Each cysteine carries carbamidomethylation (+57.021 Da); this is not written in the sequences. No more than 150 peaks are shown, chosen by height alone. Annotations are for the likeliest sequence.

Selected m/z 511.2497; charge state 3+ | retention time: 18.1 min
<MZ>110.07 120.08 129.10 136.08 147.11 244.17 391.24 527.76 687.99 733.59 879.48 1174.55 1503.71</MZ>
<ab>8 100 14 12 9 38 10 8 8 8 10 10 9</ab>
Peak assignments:
147.11 → y1
244.17 → y2
391.24 → y3
129.10 → y1-H2O
120.08 → imm F
136.08 → imm Y
Peptide: MYYEFFFIFPK - 0.90
Modifications: none | Chemical formula: C81H102N12O16S | Intensity explained: 75% | Bonds covered: 3 of 10 | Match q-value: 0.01 | Taxon: Helicobacter pylori | Observed mass: 1530.727 Da | Residues whose order the peaks leave open: M1-I8

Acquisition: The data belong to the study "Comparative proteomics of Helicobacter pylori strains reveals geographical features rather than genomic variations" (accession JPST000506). Sample details: organism: Helicobacter pylori. Digestion protease: trypsin.